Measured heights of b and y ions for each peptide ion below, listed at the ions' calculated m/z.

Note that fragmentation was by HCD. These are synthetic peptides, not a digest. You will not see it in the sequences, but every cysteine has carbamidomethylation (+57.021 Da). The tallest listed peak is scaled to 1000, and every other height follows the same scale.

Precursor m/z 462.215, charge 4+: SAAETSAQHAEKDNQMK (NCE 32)
(147.113,211) (y1)
(159.076,697) (b2)
(230.114,92) (b3)
(278.153,105) (y2)
(382.192,26) (y6^2)
(433.875,26) (y11^3)
(462.886,132) (y12^3)
(482.232,26) (y8^2)
(496.568,105) (y13^3)
(520.255,158) (y4)
(523.569,26) (b15^3)
(550.761,421) (y9^2)
(606.286,263) (b12^2)
(614.791,92) (y10^2)
(635.282,118) (y5)
(650.309,303) (y11^2)
(693.825,619) (y12^2)
(744.349,1000) (y13^2)
(763.377,92) (y6)
(808.870,132) (y14^2)
(892.419,105) (y7)
(963.456,171) (y8)
(1100.515,92) (y9)

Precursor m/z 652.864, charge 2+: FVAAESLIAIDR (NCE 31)
(175.119,250) (y1)
(247.144,570) (b2)
(290.146,90) (y2)
(318.181,310) (b3)
(389.218,50) (b4)
(403.230,80) (y3)
(474.267,290) (y4)
(518.261,20) (b5)
(587.351,270) (y5)
(605.293,20) (b6)
(700.435,140) (y6)
(718.377,10) (b7)
(787.467,430) (y7)
(916.510,360) (y8)
(987.547,350) (y9)
(1058.584,1000) (y10)
(1157.652,20) (y11)

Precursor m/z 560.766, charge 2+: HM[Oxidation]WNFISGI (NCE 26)
(132.102,500) (y1)
(189.123,660) (y2)
(276.155,720) (y3)
(285.102,170) (b2)
(293.116,110) (b4^2)
(366.650,290) (b5^2)
(423.192,60) (b6^2)
(466.708,150) (b7^2)
(585.224,260) (b4)
(732.292,970) (b5)
(845.376,1000) (b6)
(932.408,350) (b7)
(989.430,250) (b8)

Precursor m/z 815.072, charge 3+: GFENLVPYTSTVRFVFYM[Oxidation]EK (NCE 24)
(205.097,40) (b2)
(334.140,20) (b3)
(448.183,20) (b4)
(561.267,90) (b5)
(660.335,70) (b6)
(762.382,10) (y12^2)
(843.913,10) (y13^2)
(892.440,1000) (y14^2)
(941.974,410) (y15^2)
(998.516,60) (y16^2)
(1055.537,80) (y17^2)
(1120.059,30) (y18^2)

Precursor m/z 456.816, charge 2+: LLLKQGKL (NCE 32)
(132.102,100) (y1)
(227.175,480) (b2)
(260.197,60) (y2)
(287.190,50) (y5^2)
(317.218,110) (y3)
(340.259,30) (b3)
(343.732,180) (y6^2)
(391.268,30) (b7^2)
(400.274,360) (y7^2)
(445.277,230) (y4)
(573.372,540) (y5)
(596.413,50) (b5)
(653.434,30) (b6)
(686.456,1000) (y6)
(781.529,30) (b7)
(799.540,360) (y7)

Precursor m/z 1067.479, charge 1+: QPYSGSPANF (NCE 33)
(166.086,30) (y1)
(226.119,50) (b2)
(280.129,350) (y2)
(351.166,80) (y3)
(389.182,110) (b3)
(448.219,1000) (y4)
(533.235,40) (b5)
(535.251,110) (y5)
(620.267,100) (b6)
(902.400,130) (b9)
(939.421,40) (y9)